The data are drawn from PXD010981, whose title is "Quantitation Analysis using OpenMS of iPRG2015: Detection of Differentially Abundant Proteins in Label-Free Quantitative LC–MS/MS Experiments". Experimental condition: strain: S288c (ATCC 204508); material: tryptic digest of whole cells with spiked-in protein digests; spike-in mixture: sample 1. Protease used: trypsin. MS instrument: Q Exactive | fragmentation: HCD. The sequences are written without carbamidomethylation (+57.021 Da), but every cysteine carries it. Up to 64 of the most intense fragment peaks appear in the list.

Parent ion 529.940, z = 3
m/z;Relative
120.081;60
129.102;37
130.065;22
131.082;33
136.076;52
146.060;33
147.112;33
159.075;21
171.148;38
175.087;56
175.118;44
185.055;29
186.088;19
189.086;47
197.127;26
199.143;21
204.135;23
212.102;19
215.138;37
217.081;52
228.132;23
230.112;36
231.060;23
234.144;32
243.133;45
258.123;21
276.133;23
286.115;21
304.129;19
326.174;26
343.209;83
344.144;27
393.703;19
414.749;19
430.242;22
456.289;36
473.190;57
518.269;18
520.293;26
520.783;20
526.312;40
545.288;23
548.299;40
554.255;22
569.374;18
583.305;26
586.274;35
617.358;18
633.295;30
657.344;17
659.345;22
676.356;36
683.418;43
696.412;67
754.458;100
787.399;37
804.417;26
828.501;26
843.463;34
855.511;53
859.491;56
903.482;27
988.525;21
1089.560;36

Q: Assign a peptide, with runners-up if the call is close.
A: DDIELVVQQTNVSK (90%)

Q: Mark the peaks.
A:
147.11: y(1)
234.14: y(2)
548.30: y(5)
676.36: y(6)
804.42: y(7)
903.48: y(8)
231.06: b(2)
344.14: b(3)
473.19: b(4)
586.27: b(5)
129.10: y(1)-18
659.35: y(6)-17
787.40: y(7)-17
393.70: y(7)-18^2+

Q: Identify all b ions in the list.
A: b2, b3, b4 and b5.

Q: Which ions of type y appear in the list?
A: y1, y2, y5, y6, y7 and y8.

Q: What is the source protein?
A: Nascent polypeptide-associated complex subunit alpha (EGD2, P38879), residues 138 to 151.